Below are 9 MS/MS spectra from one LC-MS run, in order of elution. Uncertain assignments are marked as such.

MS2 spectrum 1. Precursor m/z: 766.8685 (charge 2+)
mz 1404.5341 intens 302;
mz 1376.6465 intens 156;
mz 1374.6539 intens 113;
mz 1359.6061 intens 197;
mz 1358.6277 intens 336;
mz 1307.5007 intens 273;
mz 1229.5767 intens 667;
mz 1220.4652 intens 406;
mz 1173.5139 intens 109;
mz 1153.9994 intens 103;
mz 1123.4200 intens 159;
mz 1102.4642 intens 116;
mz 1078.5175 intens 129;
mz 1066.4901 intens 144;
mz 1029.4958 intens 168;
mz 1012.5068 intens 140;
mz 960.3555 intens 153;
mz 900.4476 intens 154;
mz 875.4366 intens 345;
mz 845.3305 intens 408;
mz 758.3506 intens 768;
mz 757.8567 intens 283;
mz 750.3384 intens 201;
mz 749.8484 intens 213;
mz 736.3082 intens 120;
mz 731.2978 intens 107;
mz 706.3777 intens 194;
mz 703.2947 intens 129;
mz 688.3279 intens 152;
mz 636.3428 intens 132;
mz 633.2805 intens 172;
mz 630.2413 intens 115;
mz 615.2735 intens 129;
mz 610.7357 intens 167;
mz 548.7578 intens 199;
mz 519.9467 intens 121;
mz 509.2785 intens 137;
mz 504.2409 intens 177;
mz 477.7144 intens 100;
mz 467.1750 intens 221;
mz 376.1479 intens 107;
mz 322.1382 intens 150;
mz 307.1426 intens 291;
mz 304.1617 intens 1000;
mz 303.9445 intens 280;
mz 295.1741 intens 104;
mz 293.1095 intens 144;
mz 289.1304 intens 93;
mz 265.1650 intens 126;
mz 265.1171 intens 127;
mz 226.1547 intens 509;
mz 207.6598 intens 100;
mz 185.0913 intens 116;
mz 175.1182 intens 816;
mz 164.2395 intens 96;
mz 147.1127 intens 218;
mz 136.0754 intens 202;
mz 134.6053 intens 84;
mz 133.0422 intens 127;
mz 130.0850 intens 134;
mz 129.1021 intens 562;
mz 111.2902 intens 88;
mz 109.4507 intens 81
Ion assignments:
175.1182 y1 +R
304.1617 y2 +E
504.2409 y4 +AE
633.2805 y5 +E
636.3428 b5
900.4476 b7 +LE(na)
1029.4958 b8 +E
1229.5767 b10 +AE
1358.6277 b11 +E
615.2735 y5-H2O
757.8567 prec-H2O++
758.3506 prec-NH3++
Matches: {"KIQHELEEAEER + a sodium ion in place of a proton (+21.982 Da) (site open)": "speculative, 20%", "KLQHELEEAEER with a sodium ion in place of a proton (+21.982 Da) (unlocalised)": "speculative, 20%", "something unlisted": "tentative, 60%"}

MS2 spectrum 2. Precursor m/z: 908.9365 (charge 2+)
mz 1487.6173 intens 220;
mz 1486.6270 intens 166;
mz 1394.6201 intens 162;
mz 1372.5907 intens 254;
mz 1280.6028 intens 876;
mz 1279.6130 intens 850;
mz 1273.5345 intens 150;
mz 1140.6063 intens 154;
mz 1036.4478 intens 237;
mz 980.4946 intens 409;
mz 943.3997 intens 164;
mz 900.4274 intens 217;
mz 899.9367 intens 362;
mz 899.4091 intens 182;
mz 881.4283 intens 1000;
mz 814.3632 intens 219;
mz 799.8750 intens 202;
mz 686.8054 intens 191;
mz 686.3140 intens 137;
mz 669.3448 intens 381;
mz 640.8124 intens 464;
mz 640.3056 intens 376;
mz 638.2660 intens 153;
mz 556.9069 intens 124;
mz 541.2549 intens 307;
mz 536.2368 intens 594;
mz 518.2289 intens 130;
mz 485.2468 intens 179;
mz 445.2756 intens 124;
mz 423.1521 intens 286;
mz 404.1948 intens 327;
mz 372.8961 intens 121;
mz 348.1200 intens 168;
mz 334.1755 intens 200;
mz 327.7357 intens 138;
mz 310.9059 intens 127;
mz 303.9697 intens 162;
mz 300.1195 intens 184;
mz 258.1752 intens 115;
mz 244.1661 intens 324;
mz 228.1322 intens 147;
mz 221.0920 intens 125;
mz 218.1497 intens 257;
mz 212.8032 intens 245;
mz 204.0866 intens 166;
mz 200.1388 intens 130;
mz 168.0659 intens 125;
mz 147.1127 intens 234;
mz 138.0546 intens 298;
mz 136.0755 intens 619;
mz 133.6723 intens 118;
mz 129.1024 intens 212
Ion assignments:
147.1127 y1 +K
218.1497 y2 +A
445.2756 y4 +NL
485.2468 b4
814.3632 b7 +EAE
943.3997 b8 +E
536.2368 b9++ +Q
1273.5345 b11 +SN(deam)
1372.5907 b12 +V
686.8054 b12++
1486.6270 b13 +N
129.1024 y1-H2O
200.1388 y2-H2O
899.9367 prec-H2O++
900.4274 prec-NH3++
Matches: {"RQAEEAEEQSN(deam)VNLAK": "fair, 65%", "RQAEEAEEQ(deam)SNVNLAK": "speculative, 30%"}

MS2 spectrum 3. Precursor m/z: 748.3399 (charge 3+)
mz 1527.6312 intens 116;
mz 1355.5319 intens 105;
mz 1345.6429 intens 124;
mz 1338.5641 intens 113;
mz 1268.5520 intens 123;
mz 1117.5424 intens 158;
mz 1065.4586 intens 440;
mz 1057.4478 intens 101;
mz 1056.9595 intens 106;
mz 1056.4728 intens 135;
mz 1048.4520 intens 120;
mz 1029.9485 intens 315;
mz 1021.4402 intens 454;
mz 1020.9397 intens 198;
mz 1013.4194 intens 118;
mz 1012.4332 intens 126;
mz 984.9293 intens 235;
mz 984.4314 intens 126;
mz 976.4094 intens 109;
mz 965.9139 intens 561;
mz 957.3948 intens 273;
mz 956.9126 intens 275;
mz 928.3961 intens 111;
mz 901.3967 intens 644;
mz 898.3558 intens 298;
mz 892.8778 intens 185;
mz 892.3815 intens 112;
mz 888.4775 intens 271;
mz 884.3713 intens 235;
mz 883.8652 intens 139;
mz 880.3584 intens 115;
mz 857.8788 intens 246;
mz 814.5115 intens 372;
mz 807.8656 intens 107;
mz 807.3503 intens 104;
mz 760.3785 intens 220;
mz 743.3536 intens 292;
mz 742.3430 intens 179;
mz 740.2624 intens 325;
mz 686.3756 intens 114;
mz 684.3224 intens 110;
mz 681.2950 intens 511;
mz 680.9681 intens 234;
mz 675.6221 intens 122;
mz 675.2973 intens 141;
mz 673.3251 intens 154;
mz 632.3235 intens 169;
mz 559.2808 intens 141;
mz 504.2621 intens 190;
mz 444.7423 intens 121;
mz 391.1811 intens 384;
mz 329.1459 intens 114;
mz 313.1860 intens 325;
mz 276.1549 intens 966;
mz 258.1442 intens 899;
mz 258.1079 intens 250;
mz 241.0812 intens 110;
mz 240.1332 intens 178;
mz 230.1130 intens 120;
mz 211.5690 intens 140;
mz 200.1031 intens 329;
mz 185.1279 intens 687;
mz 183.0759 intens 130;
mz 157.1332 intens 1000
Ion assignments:
276.1549 y2 +EK
391.1811 y3 +D
504.2621 y4 +L
632.3235 y5 +Q
760.3785 y6 +Q
888.4775 y7 +K
444.7423 y7++
1117.5424 y9 +ND
559.2808 y9++
1345.6429 y11 +VE
673.3251 y11++
807.3503 y13++ +MD(na)
857.8788 y14++ +T
901.3967 y15++ +S
965.9139 y16++ +E
1029.9485 y17++ +Q
1065.4586 y18++ +A
185.1279 b2 +LA
313.1860 b3 +Q
898.3558 b8
1355.5319 b12
984.4314 b17++
258.1442 y2-H2O
892.3815 y15-H2O++
892.8778 y15-NH3++
956.9126 y16-H2O++
957.3948 y16-NH3++
1020.9397 y17-H2O++
1021.4402 y17-NH3++
1056.4728 y18-H2O++
1056.9595 y18-NH3++
157.1332 a2
742.3430 prec-H2O+++
200.1031 int. AQ
230.1130 int. QE-CO
258.1079 int. QE
329.1459 int. AQE
984.9293 b17++ isotope
Matches: {"LAQESTMDVENDKQQLDEK with a sodium ion in place of a proton (+21.982 Da); the site is not settled": "good, 90%"}
Protein match: Myosin-1 (Myh1, Q5SX40); Species: Mus musculus

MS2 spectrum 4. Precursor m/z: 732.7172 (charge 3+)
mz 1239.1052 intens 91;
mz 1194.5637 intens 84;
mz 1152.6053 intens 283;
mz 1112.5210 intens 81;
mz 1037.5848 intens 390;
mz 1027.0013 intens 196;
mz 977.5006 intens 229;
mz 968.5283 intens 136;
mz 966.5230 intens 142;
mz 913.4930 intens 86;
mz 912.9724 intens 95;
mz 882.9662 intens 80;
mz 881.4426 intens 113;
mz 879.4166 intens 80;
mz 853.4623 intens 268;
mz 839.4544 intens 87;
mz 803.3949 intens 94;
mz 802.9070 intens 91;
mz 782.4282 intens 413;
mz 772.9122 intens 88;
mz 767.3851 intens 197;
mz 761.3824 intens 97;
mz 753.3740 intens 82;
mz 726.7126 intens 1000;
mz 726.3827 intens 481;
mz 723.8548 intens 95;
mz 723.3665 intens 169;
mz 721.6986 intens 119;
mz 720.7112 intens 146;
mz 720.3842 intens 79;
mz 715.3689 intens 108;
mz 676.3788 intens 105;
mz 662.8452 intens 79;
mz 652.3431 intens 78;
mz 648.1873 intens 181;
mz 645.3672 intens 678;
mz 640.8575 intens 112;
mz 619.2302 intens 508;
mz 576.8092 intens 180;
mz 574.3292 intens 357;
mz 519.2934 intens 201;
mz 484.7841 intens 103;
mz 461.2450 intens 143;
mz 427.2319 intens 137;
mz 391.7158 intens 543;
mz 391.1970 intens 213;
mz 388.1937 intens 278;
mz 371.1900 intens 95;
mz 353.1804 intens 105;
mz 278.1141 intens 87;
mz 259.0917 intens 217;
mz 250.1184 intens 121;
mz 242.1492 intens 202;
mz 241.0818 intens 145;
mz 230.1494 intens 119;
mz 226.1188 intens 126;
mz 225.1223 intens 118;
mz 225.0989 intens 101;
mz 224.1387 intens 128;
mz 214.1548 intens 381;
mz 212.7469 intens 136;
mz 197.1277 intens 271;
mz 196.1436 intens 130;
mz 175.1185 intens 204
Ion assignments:
175.1185 y1 +R
645.3672 y6
782.4282 y7 +H
391.7158 y7++
853.4623 y8 +A
427.2319 y8++
977.5006 y17++
242.1492 b2 +LQ
224.1387 b2-H2O
225.1223 b2-NH3
767.3851 b13-NH3++
214.1548 a2
726.3827 prec-H2O+++
726.7126 prec-NH3+++
353.1804 int. LQE-H2O
371.1900 int. LQE
Matches: {"LQLQELSDTWQAHLSRGGR at M+1": "tentative, 60%", "something unlisted": "tentative, 40%"}

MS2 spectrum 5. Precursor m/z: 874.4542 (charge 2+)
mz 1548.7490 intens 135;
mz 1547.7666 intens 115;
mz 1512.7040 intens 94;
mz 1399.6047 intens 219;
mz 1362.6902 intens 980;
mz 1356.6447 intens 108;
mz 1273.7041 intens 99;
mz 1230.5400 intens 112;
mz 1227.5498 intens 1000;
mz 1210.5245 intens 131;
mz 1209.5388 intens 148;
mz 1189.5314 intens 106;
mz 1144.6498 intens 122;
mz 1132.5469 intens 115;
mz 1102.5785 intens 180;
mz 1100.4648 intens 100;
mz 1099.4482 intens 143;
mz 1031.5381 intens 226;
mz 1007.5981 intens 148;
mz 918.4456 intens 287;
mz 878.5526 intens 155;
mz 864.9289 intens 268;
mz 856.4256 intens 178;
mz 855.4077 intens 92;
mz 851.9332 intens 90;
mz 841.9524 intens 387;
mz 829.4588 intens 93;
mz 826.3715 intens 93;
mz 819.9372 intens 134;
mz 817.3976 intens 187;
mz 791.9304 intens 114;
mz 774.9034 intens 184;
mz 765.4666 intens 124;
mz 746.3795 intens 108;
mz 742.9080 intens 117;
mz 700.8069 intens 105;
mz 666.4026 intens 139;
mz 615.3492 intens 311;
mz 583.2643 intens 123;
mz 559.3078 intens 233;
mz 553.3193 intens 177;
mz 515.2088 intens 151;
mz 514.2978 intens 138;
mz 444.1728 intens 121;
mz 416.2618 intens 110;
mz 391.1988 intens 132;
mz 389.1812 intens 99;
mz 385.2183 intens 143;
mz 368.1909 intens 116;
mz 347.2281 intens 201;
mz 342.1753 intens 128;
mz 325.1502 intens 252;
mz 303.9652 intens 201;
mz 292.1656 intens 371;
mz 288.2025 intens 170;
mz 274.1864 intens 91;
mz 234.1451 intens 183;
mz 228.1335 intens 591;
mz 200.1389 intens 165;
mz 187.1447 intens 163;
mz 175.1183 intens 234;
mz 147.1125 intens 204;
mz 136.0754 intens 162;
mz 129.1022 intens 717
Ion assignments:
175.1183 y1 +R
288.2025 y2 +L
514.2978 y4 +PE
615.3492 y5 +T
817.3976 y7 +SD
918.4456 y8 +T
1031.5381 y9 +I
1102.5785 y10 +A
1362.6902 y12 +PY
1547.7666 y14 +GQ
200.1389 b2 +AK
385.2183 b4 +GQ
829.4588 b8
1132.5469 b11 +TSD
368.1909 b4-NH3
389.1812 int. QPY
136.0754 Y immonium
Matches: {"AKGQPYAITSDTPELR at M+1": "firm, 98%"}

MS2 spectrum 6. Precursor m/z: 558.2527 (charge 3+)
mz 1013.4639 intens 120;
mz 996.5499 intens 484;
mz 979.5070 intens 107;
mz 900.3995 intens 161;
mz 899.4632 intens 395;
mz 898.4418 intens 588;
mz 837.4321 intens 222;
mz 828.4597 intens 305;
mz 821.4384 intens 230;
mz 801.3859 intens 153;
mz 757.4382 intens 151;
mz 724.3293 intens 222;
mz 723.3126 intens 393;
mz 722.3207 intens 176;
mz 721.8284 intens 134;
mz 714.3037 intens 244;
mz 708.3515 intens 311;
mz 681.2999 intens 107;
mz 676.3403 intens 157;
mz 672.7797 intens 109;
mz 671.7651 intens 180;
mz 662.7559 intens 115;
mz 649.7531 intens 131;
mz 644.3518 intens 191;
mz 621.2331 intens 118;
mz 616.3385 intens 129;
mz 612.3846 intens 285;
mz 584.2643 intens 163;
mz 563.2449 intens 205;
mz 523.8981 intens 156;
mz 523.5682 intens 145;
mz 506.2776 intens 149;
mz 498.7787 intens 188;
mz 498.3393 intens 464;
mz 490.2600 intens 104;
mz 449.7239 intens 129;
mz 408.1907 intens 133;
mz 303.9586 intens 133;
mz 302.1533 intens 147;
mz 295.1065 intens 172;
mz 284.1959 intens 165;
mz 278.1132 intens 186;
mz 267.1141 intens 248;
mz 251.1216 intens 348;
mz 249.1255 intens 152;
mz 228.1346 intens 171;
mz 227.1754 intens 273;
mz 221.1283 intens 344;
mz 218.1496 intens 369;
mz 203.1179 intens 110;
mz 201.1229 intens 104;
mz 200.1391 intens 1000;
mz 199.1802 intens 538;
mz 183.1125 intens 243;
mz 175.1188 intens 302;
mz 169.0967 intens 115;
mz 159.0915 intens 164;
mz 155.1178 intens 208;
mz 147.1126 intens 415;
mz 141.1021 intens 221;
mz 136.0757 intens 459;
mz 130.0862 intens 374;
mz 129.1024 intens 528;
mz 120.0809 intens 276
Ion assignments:
147.1126 y1 +K
218.1496 y2 +A
676.3403 y6
672.7797 y12++
723.3126 y13++ +T
228.1346 b2 +NL
129.1024 y1-H2O
130.0862 y1-NH3
201.1229 y2-NH3
828.4597 y8-H2O
714.3037 y13-H2O++
200.1391 a2
Matches: {"NLTEEMAGLDETIAK, carrying a calcium ion in place of two protons (+37.947 Da) at an undetermined site": "tentative, 40%", "something unlisted": "tentative, 60%"}

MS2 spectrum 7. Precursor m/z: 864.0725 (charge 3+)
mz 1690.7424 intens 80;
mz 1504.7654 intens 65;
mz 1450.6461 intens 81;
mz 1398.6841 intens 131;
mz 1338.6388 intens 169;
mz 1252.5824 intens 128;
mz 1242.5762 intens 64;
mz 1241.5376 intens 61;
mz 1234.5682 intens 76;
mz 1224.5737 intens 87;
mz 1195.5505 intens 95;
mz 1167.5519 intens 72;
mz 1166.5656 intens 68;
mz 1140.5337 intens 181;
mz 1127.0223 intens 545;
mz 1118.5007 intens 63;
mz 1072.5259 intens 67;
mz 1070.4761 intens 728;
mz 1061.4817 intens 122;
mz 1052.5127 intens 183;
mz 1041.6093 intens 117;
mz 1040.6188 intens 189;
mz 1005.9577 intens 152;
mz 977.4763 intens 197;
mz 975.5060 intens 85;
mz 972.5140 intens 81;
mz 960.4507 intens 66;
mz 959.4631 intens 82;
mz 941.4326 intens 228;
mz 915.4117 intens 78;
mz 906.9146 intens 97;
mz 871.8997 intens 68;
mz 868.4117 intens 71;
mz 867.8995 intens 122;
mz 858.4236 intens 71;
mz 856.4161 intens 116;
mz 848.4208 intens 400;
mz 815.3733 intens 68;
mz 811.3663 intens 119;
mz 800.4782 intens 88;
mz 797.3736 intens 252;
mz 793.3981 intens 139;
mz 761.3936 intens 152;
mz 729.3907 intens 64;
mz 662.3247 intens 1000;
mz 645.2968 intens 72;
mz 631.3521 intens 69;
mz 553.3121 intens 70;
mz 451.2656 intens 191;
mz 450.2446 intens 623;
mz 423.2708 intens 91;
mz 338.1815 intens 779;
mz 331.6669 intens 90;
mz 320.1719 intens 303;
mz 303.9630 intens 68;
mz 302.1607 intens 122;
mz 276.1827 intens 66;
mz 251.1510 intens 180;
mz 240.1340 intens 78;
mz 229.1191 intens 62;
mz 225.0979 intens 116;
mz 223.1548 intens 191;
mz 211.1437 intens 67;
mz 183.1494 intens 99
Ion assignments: -
Matches: no confident match

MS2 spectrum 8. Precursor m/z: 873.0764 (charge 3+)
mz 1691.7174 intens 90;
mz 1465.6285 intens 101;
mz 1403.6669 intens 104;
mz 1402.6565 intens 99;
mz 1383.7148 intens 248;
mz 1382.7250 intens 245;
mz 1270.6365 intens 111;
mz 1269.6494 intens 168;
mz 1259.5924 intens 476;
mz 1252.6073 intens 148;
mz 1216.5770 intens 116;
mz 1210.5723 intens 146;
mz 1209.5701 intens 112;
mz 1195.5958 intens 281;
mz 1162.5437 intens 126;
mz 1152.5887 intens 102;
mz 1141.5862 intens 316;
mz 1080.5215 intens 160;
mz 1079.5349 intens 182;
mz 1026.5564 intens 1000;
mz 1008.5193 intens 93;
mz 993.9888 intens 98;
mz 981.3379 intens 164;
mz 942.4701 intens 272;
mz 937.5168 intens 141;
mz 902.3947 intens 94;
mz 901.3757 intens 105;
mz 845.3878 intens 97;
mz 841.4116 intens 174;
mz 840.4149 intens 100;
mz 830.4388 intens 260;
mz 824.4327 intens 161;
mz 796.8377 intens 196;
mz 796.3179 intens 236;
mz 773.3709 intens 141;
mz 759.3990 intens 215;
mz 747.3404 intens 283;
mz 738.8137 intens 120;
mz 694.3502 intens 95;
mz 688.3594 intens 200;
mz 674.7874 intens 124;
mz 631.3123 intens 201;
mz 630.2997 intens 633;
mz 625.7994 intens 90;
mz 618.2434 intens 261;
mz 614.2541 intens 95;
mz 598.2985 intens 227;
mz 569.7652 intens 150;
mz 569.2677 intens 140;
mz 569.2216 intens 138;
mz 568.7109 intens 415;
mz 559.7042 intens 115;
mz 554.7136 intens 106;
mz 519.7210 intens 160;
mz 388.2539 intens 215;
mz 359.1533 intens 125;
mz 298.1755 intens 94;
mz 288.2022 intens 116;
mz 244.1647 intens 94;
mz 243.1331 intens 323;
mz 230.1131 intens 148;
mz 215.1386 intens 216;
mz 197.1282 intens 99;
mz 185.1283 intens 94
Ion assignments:
388.2539 y4
688.3594 y8
759.3990 y9 +A
830.4388 y10 +A
1026.5564 y12 +PV
1141.5862 y13 +D
1269.6494 y14 +Q
1382.7250 y15 +L
568.7109 b9++
618.2434 b10++ +V
674.7874 b11++ +L
738.8137 b12++ +Q
796.3179 b13++ +D
1252.6073 y14-NH3
614.2541 b6-H3PO4
901.3757 b8-H3PO4
981.3379 b8-H2O
519.7210 b9-H3PO4++
559.7042 b9-H2O++
625.7994 b11-H3PO4++
747.3404 b13-H3PO4++
845.3878 b15-H3PO4++
840.4149 prec-H3PO4+++
197.1282 int. PV
Matches: {"RADSS(ph)DWTHVLQDPVAAGAGDAGLK": "tentative, 50%", "RADS(ph)SDWTHVLQDPVAAGAGDAGLK": "speculative, 35%", "something unlisted": "speculative, 15%"}
Protein match: Junctional sarcoplasmic reticulum protein 1 (Jsrp1, Q3MI48); Species: Mus musculus

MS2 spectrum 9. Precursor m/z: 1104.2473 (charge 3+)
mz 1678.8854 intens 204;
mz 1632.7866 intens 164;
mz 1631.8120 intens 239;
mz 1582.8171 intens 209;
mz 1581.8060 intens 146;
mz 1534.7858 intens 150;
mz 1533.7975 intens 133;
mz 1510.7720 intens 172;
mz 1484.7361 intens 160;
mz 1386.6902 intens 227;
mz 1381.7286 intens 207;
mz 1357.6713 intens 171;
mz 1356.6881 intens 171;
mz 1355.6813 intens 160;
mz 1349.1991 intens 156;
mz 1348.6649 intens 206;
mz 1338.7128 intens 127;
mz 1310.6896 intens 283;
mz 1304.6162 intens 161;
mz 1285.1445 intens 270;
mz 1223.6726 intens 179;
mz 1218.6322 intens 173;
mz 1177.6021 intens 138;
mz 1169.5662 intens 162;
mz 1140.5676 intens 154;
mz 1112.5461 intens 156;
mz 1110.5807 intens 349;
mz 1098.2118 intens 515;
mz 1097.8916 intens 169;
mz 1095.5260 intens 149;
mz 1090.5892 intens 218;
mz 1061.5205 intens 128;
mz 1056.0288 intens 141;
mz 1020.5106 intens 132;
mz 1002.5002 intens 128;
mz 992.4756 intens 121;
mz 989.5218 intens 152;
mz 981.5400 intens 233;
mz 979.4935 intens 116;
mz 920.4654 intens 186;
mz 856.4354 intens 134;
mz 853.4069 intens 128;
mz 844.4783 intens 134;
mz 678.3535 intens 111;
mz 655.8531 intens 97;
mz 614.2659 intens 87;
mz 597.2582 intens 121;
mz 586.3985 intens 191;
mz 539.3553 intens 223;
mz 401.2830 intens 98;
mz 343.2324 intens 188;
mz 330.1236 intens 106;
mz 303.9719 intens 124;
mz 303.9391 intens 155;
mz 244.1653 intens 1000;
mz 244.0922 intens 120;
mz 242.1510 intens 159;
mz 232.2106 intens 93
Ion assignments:
244.1653 y2 +PK
343.2324 y3 +V
539.3553 y5 +PV
989.5218 y9
1090.5892 y10 +T
1218.6322 y11 +Q
1355.6813 y12 +H
678.3535 y12++
1678.8854 y15 +PLL
1061.5205 b9
1304.6162 b11 +QD
1631.8120 b14 +LLT
1110.5807 b19++
1533.7975 b27++
856.4354 b15-NH3++
1097.8916 prec-H2O+++
1356.6881 y12 isotope
Matches: {"GNLEQVKEYQDLLTPLLHQTTEGYPVVPK at M+1": "good, 90%"}
Protein match: Phosphorylase b kinase regulatory subunit beta (Phkb, Q7TSH2); Species: Mus musculus

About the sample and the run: The sample was taken from Mus musculus. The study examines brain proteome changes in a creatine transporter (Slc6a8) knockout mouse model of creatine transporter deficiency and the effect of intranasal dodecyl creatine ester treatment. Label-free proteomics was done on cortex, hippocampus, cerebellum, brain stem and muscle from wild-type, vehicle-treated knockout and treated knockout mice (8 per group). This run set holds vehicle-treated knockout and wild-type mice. enzyme=trypsin. Spectra from Q Exactive HF, fragmentation method HCD.